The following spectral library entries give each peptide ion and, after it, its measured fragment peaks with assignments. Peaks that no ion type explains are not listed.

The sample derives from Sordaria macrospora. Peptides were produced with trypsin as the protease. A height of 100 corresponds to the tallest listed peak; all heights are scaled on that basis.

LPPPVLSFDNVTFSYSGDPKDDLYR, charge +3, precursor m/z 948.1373
197.129:4(int. PV)  211.144:19(b2)  226.155:2(int. PK)  294.180:5(int. PPV)  308.197:3(b3)
338.181:2(y2)  391.234:3(int. PPPV)  407.266:5(int. PPVL)  451.266:11(y3)  494.296:3(int. PPVLS)
504.318:5(b5)  566.292:12(y4)  617.401:2(b6)  681.322:9(y5)  809.416:2(y6)
889.435:2(y7-NH3)  906.466:100(y7)  1021.488:3(y8)  1078.512:7(y9)  1080.573:4(b10)
1165.542:21(y10)  1179.628:2(b11)  1262.668:1(b12-H2O)  1268.093:2(y22^2)  1308.109:2(y23-NH3^2)
1328.618:7(y11)  1415.641:13(y12)  1562.714:5(y13)  1663.758:8(y14)  2632.257:57(y23)
Match probability: 0.99

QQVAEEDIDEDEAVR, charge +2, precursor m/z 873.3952
171.112:4(int. VA)  173.091:2(int. AE-CO)  175.119:13(y1)  201.087:11(int. AE)  239.114:26(b2-H2O)
240.097:35(b2-NH3)  257.124:25(b2)  300.155:6(int. VAE)  330.130:4(int. AEE)  338.182:17(b3-H2O)
339.165:58(b3-NH3)  345.224:9(y3)  356.192:9(b3)  409.220:7(b4-H2O)  410.203:24(b4-NH3)
445.156:4(int. AEED)  474.266:24(y4)  538.261:6(b5-H2O)  539.249:7(b5-NH3)  589.297:13(y5)
667.299:2(b6-H2O)  700.327:2(y6-H2O)  718.337:27(y6)  782.327:7(b7-H2O)  800.349:3(b7)
815.356:2(y7-H2O)  833.361:50(y7)  864.389:100(parent-H2O^2)  946.448:40(y8)  1010.437:5(b9-H2O)
1061.474:54(y9)  1172.509:12(y10-H2O)  1190.511:65(y10)  1301.550:15(y11-H2O)  1319.559:58(y11)
1390.593:99(y12)  1489.663:58(y13)
Match probability: 0.99

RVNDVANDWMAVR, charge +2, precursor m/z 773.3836
112.087:4(immonium R-NH3)  157.109:6(y1-H2O)  158.092:4(y1-NH3)  175.119:31(y1)  239.152:1(b2-NH3)
256.177:1(b2)  257.161:7(y2-NH3)  328.198:6(y3-NH3)  345.225:3(y3)  370.219:2(b3)
468.220:11(b4-NH3)  476.269:2(y4)  485.246:64(b4)  535.755:2(b9^2)  584.314:4(b5)
601.269:1(b10^2)  645.319:1(y5-NH3)  655.351:2(b6)  662.343:94(y5)  752.377:2(b7-NH3)
764.382:8(parent-H2O^2)  764.869:72(parent-NH3^2)  769.396:2(b7)  777.370:2(y6)  867.396:12(b8-NH3)
884.421:100(b8)  891.423:2(y7)  962.453:11(y8)  1053.486:1(b9-NH3)  1061.522:74(y9)
1070.511:14(b9)  1176.542:4(y10)  1201.542:8(b10)  1272.586:13(b11)  1273.550:2(y11-NH3)
1343.649:7(a12)  1371.646:15(b12)  1372.617:2(y12-NH3)  1389.657:13(y12)
Match probability: 0.99

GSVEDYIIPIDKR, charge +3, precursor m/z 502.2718
136.076:9(immonium Y)  145.061:4(b2)  159.113:5(int. SV-CO)  175.119:9(y1)  187.107:5(int. SV)
201.124:5(int. VE-CO)  226.119:7(b3-H2O)  227.066:2(int. ED-H2O)  229.117:4(int. VE)  244.129:2(b3)
245.077:5(int. ED)  249.160:3(int. YI-CO)  251.103:3(int. DY-CO)  277.155:4(int. YI)  279.097:6(int. DY)
303.213:29(y2)  326.170:2(int. PID)  344.145:3(int. VED)  371.234:2(y6^2)  390.130:2(int. EDY-H2O)
392.181:7(int. DYI)  408.140:14(int. EDY)  418.239:3(y3)  507.205:2(int. VEDY)  521.224:6(int. EDYI)
531.326:3(y4)  566.821:3(y9^2)  611.349:3(y5-NH3)  622.332:2(y10-H2O^2)  628.378:100(y5)
633.248:3(b6-H2O)  651.259:2(b6)  741.461:24(y6)  746.332:2(b7-H2O)  854.549:9(y7)
1017.598:6(y8)  1132.632:3(y9)  1261.672:7(y10)
Match probability: 0.99

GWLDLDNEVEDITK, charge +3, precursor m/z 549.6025
129.102:5(y1-H2O)  130.087:5(y1-NH3)  147.112:12(y1)  159.092:9(immonium W)  201.123:36(int. LD-CO)
216.113:60(a2)  229.118:29(int. LD)  230.077:3(int. DN)  230.150:7(y2-H2O)  244.109:93(b2)
245.076:14(int. ED)  248.161:42(y2)  343.163:4(int. LDN)  344.145:16(int. DLD)  357.192:7(b3)
358.162:3(int. EVE)  361.243:18(y3)  457.229:14(int. LDLD)  472.217:13(b4)  476.271:21(y4)
587.300:19(y5-H2O)  605.314:100(y5)  704.383:74(y6)  815.401:5(y7-H2O)  833.421:8(y7)
943.407:6(b8)  947.464:16(y8)  1062.490:9(y9)
Match probability: 0.99